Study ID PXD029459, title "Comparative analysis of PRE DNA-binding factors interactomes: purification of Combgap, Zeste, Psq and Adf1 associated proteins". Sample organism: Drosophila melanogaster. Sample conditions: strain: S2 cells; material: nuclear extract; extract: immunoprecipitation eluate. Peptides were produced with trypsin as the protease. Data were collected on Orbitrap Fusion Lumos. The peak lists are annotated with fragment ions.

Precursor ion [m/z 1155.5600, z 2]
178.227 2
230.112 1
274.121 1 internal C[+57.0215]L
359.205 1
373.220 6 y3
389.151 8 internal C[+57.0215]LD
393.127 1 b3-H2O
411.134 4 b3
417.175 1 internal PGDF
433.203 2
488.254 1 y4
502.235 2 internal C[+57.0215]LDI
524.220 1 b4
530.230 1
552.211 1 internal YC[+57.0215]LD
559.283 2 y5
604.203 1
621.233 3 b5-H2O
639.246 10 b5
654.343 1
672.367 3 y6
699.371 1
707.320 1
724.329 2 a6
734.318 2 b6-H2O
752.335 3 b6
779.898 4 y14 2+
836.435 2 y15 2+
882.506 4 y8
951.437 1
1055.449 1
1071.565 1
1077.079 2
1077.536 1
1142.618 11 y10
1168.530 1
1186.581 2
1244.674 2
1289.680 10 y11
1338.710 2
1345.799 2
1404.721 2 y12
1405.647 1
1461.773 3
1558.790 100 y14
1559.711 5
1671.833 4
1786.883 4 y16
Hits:
- SYC[+57.0215]LDIPGDFPYPIIADPTR (confidence 0.99)
PTMs: carbamidomethylation on C3; Monoisotopic mass: 2309.1038 Da; Precursor mass error: +0.7 ppm; Bond coverage: 12 of 19; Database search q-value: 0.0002; Precursor neutral mass: 2309.105 Da